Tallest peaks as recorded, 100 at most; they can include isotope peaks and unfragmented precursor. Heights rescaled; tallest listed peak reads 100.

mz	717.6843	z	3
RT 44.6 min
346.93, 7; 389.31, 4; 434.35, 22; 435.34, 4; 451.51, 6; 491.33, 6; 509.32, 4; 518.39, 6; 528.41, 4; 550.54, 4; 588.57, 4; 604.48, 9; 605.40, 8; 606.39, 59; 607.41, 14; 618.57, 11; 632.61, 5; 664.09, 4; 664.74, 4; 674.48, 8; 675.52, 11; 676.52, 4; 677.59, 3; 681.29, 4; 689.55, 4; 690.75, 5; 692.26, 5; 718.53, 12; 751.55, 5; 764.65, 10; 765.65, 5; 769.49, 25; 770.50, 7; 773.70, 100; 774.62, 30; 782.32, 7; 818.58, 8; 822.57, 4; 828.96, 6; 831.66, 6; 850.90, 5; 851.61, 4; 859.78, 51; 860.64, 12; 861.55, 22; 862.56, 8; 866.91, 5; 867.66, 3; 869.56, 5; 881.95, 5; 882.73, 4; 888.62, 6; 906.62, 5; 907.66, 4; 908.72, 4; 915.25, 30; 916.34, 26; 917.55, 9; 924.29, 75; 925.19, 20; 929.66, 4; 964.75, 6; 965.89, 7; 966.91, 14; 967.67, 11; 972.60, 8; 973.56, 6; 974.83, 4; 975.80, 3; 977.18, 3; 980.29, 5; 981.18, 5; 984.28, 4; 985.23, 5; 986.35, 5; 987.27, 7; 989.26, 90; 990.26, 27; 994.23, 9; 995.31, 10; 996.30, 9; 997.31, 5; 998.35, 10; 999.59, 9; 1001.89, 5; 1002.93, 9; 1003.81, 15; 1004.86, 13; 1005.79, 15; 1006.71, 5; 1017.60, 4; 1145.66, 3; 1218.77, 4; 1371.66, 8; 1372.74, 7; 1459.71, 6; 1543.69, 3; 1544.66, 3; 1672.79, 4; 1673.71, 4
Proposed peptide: [+304.2054]-EGDYFTQQGEFRVDR
ID confidence: 0.99
Mods: an iTRAQ 8-plex tag on the N-terminus
Error: -1.2 ppm
Share of listed intensity explained: 42%
Source protein: dolichyl-diphosphooligosaccharide--protein glycotransferase (Stt3b, A0ABK0L9F4)
Location: 690-704
Identified fragments: y3 +VDR (389.31) | y10 2+ (618.57) | y12 2+ +YF (773.70) | y14 2+ +GD (859.78) | b1 +[+304.2054]-E (434.35) | b2 +G (491.33) | b3 +D (606.39) | b4 +Y (769.49) | b6 +FT (1017.60) | b7 +Q (1145.66) | b10 +QGE (1459.71) | b12 2+ +FR (881.95) | b14 2+ +VD (989.26) | y5-H2O (674.48) | y5-NH3 (675.52) | y7-NH3 (861.55) | y12-H2O 2+ (764.65) | b1 13C (435.34) | b3 13C (607.41) | y5-NH3 13C (676.52) | b4 13C (770.50) | y7-NH3 13C (862.56)

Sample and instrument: Sample organism: Rattus rattus. Recorded for this sample: material: INS-1E insulinoma cells; strain: INS-1E. Digest: trypsin. Spectra were acquired by CID fragmentation; the instrument was LTQ Orbitrap Velos. MS2 resolution: low (0.5 m/z tolerance).